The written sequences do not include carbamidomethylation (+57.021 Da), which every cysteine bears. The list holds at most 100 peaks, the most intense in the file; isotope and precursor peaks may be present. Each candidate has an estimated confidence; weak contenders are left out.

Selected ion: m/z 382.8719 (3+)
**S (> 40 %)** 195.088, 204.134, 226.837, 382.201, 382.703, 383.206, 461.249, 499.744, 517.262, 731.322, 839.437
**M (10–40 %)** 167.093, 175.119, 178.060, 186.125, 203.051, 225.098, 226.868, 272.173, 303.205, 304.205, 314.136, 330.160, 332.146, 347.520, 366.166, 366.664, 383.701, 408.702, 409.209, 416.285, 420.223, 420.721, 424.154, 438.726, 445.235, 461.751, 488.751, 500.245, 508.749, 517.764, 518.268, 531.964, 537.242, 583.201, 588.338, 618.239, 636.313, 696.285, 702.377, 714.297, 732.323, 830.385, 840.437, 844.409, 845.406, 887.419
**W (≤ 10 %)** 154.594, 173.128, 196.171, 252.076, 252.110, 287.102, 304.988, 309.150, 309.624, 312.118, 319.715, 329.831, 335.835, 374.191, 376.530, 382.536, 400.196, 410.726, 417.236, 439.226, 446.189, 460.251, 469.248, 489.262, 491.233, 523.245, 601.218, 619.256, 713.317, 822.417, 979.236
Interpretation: IGHHNGDIVGK [99%]
Elemental formula: C49H79N17O15 | Intensity explained: 40% | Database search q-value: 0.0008 | Protein match: Aspartate ammonia-lyase (aspA, Q8XDS0) | Protein positions: 419-429 | Species: Escherichia coli | Peptide ends: one end was not made by the enzyme | Stretches of unproven order: G6-D7, G10-K11
Identified fragments:
  204.13 y2
  303.21 y3
  416.29 y4
  588.34 y6
  702.38 y7
  839.44 y8
  420.22 y8^2
  488.75 y9^2
  517.26 y10^2
  445.24 b4
  731.32 b7
  366.17 b7^2
  844.41 b8
  186.13 y2-H2O
  822.42 y8-NH3
  508.75 y10-NH3^2
  713.32 b7-H2O
  714.30 b7-NH3
  417.24 a4
  332.15 int GHH
  424.15 int HNGD
  446.19 int GHHN
  366.66 b7^2+i
  420.72 y8^2+i
  517.76 y10^2+i
  518.27 y10^2+2i
  732.32 b7+i
  840.44 y8+i
  845.41 b8+i

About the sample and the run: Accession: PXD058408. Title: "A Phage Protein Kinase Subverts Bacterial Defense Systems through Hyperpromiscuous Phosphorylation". The sample analysed here came from Escherichia coli. The study asks how the T7 phage kinase (T7K, gene 0.7) counteracts bacterial defences, using phosphoproteomics of E. coli infected with wild-type T7 and kinase mutants, other phages, or carrying defence systems. The design includes uninfected controls, kinase knockout and catalytic-dead T7 mutants, time courses, and three biological replicates per infection state. Proteins were subjected to digestion with trypsin. Ion dissociation was performed by HCD.